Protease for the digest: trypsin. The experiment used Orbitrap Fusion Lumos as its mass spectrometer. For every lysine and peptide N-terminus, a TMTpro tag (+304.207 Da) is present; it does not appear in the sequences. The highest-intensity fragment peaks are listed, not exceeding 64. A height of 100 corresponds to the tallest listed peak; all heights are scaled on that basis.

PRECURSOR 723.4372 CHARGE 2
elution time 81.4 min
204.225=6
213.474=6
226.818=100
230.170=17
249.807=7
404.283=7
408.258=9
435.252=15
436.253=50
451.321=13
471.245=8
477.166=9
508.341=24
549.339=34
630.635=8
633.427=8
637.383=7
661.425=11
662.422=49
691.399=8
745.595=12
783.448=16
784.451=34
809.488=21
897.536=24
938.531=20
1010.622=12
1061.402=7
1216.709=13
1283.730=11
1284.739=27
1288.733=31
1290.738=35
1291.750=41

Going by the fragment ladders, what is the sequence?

For precursor m/z 723.4372 and charge 2+: neutral mass 1444.860 Da.

The y series goes from the C-terminus, and its starting value is water plus a proton (19.018):
y1 451.321: +432.303 = K(+304.21)
y2 508.341: +57.020 = G
y3 637.383: +129.042 = E
y4 784.451: +147.068 = F
y5 897.536: +113.085 = L/I
y6 1010.622: +113.086 = L/I
End of the y ladder to MH+: 435.25 = M with the terminal +304.21

b-ion series, N-terminus onward, starting at 1.007 (a proton):
b1 436.253: +435.246 = M with the terminal +304.21
b2 549.339: +113.086 = L/I
b3 662.422: +113.083 = L/I
b4 809.488: +147.066 = F
b5 938.531: +129.043 = E
Step from the last b ion to MH+ less water: 489.33 = perhaps G + K(+304.21) (order unknown)

So the match is MLIFEGK, and its mass works out to 1444.861 Da. The steps do not tell L from I, so the letters chosen there are not shown by the ladders.

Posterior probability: 0.99
Identified fragments:
mz,ion
451.321,y1
508.341,y2
637.383,y3
784.451,y4
897.536,y5
1010.622,y6
436.253,b1
549.339,b2
662.422,b3
809.488,b4
938.531,b5
408.258,a1